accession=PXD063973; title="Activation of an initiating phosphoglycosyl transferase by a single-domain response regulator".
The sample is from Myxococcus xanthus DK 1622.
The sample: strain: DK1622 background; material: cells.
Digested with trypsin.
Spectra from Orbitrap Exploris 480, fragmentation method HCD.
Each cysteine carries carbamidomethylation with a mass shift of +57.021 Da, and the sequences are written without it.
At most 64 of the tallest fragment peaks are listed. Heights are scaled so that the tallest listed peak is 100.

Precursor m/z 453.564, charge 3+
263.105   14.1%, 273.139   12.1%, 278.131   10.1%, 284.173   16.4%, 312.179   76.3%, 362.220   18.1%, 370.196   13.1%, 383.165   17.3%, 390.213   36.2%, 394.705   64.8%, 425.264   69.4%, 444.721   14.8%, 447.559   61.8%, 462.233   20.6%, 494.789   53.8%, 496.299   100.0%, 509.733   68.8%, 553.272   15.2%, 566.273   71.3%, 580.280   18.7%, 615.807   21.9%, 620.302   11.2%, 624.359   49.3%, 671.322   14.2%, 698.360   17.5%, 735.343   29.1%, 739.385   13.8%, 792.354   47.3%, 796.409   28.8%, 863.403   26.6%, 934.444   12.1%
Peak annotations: 263.105 -> internal FD, 273.139 -> b_5-H2O++, 284.173 -> y_5++, 312.179 -> y_2, 370.196 -> y_7++, 425.264 -> y_3, 447.559 -> precursor-H2O+++, 462.233 -> b_4, 496.299 -> y_4, 580.280 -> y_11++, 615.807 -> y_12++, 620.302 -> b_6, 624.359 -> y_6, 735.343 -> b_7, 739.385 -> y_7, 792.354 -> b_8, 796.409 -> y_8, 863.403 -> b_9
Peptide call: KAFDTGDGAALHR
Estimated confidence: firm, 99%
Also possible: none found
Molecular formula: C58H91N19O19 | Calculated mass: 1357.6739 Da | Explained intensity: 60% | Cleavages seen: 10 of 12 | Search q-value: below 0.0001 | Source protein: Isoleucine--tRNA ligase (ileS, Q1CZ22) | Position in protein: 1095-1107 | Taxon: Myxococcus xanthus | Precursor neutral mass: 1357.670 Da | Residues whose order the peaks leave open: F3-D4, H12-R13